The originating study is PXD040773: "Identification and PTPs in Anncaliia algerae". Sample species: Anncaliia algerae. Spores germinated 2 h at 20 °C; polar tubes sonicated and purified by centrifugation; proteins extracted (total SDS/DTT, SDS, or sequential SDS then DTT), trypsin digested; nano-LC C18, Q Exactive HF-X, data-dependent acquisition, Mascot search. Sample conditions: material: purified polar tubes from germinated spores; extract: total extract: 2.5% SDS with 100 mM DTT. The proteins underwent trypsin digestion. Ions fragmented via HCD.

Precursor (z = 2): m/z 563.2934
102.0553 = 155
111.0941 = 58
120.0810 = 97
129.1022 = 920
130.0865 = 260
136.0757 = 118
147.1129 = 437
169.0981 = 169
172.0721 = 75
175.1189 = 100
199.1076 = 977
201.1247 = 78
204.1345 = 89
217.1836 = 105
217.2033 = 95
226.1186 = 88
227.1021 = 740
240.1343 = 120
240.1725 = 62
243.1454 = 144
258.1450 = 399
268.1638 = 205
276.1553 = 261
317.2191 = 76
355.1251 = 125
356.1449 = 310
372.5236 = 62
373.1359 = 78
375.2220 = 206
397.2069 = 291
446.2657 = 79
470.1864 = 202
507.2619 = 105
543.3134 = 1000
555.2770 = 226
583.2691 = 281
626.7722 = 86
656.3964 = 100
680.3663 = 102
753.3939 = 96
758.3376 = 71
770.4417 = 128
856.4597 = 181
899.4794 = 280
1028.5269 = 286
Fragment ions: [(147.1129, "y1"), (276.1553, "y2"), (375.2220, "y3"), (446.2657, "y4"), (543.3134, "y5"), (656.3964, "y6"), (770.4417, "y7"), (899.4794, "y8"), (1028.5269, "y9"), (227.1021, "b2"), (356.1449, "b3"), (470.1864, "b4"), (583.2691, "b5"), (129.1022, "y1-H2O"), (130.0865, "y1-NH3"), (258.1450, "y2-H2O"), (199.1076, "a2"), (555.2770, "a5"), (169.0981, "int(PA)"), (268.1638, "int(PAV)"), (355.1251, "int(EEN-H2O)"), (373.1359, "int(EEN)"), (397.2069, "int(PAVE)"), (102.0553, "imm. E")]
Call: PEENLPAVEK
Certainty: 0.99
Modified residues: none | Elemental formula: C49H80N12O18 | Precursor error: +0.8 ppm | Explained intensity: 80% | Protein: Glucose-6-phosphate isomerase (H312_01337, A0A059F2N0) | Position in protein: 2-11 | Taxon: Anncaliia algerae